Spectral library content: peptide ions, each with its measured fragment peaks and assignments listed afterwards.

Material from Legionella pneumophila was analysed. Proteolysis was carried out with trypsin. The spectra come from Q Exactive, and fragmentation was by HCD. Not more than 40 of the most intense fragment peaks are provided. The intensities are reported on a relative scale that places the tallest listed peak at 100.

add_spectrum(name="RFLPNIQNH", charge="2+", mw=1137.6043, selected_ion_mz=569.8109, ions={101.07: (14.9, "immonium Q"), 110.07: (95.0, "immonium H"), 120.08: (22.0, "immonium F"), 129.10: 20.7, 130.05: 6.9, 136.08: 12.1, 147.08: 14.7, 147.11: 9.7, 156.08: (100.0, "y1"), 157.11: 7.2, 157.13: 11.9, 165.07: 12.3, 173.13: 8.3, 175.12: 9.4, 212.10: (8.2, "int PN"), 225.10: 8.8, 235.08: 9.7, 236.07: 7.7, 252.11: (16.8, "y2-H2O"), 253.09: (19.1, "y2-NH3"), 270.12: (36.2, "y2"), 302.36: 7.1, 381.15: (14.2, "y3-NH3"), 389.27: (11.6, "a3"), 417.26: (32.7, "b3"), 552.78: 7.1, 561.30: (37.4, "p-NH3++"), 628.36: (40.9, "b5"), 705.33: (6.9, "y6-NH3"), 713.45: (27.2, "a6"), 722.36: (11.7, "y6"), 741.44: (27.8, "b6"), 819.41: 7.2, 841.51: (18.2, "a7"), 869.50: (44.9, "b7"), 886.53: 6.6, 955.55: (21.3, "a8"), 966.52: (9.8, "b8-NH3"), 983.54: (45.7, "b8"), 984.53: 34.4})
ID confidence: 0.99

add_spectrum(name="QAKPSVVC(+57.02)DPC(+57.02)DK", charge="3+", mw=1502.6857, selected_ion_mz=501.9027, ions={110.07: 4.7, 129.10: (21.7, "y1-H2O"), 130.09: (4.2, "y1-NH3"), 133.04: (14.9, "immonium C(cam)"), 147.11: (6.0, "y1"), 155.08: 3.5, 185.06: 4.4, 213.81: 11.8, 230.06: 3.3, 258.09: (9.0, "int PC(+57.02)"), 262.14: (6.3, "y2"), 266.15: (4.6, "int PSV-H2O"), 274.17: 6.0, 276.06: (8.0, "int C(+57.02)D"), 283.18: 16.9, 284.16: (5.2, "int PSV"), 288.17: 4.3, 297.17: (4.1, "b6-H2O++"), 302.36: 9.8, 332.71: 11.9, 365.22: 4.3, 373.12: (11.7, "int C(+57.02)DP"), 391.13: 4.2, 410.24: 4.4, 412.26: (3.4, "int KPSV"), 422.17: (9.6, "y3"), 484.24: (3.5, "b9-H2O++"), 495.26: (6.1, "b5-NH3"), 519.22: (100.0, "y4"), 566.33: 4.7, 576.31: 5.1, 593.34: (10.4, "b6-H2O"), 594.32: (28.7, "b6-NH3"), 611.35: (20.2, "b6"), 634.25: (12.9, "y5"), 692.41: (3.4, "b7-H2O"), 693.39: (4.8, "b7-NH3"), 777.25: (4.7, "y6-NH3"), 794.28: (46.7, "y6"), 893.35: (12.0, "y7")})
ID confidence: 0.99